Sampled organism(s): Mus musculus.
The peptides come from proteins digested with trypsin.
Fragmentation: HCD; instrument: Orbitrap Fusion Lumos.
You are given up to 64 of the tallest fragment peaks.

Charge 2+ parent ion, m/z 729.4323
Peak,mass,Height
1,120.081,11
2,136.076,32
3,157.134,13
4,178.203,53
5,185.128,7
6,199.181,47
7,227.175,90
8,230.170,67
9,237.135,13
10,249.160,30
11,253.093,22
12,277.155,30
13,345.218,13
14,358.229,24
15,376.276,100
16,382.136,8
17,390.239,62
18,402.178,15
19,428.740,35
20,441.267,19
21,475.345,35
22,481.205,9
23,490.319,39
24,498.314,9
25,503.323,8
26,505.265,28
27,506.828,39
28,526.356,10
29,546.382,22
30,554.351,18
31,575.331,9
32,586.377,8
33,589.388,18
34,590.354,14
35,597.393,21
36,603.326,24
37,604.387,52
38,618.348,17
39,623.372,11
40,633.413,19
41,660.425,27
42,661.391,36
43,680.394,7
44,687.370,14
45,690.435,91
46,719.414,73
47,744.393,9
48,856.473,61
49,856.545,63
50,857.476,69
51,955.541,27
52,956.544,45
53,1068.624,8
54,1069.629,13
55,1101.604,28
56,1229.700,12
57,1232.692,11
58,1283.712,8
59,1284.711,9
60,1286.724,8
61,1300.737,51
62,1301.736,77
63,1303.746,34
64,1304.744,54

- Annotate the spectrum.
  376.276 is y1 +K[+229.1629], 475.345 is y2 +V, 604.387 is y3 +E, 719.414 is y4 +D, 856.473 is y5 +H, 428.740 is y5^2, 955.541 is y6 +V, 1068.624 is y7 +I, 227.175 is b2 +II, 390.239 is b3 +Y, 503.323 is b4 +I, 586.377 is y3-H2O, 199.181 is a2, 382.136 is int(HDE), 481.205 is int(VHDE), 136.076 is Imm-Y, 230.170 is intact tag

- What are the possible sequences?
  IIYIVHDEVK[+229.1629]
Est. probability: 0.99

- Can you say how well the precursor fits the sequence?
  Expected m/z 729.4319; deviation +0.5 ppm.

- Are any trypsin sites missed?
  No.

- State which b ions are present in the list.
  b2, b3 and b4.

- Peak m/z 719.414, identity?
  The ion y4 accounts for m/z 719.414: the last 4 residues (DEVK), charge 1+.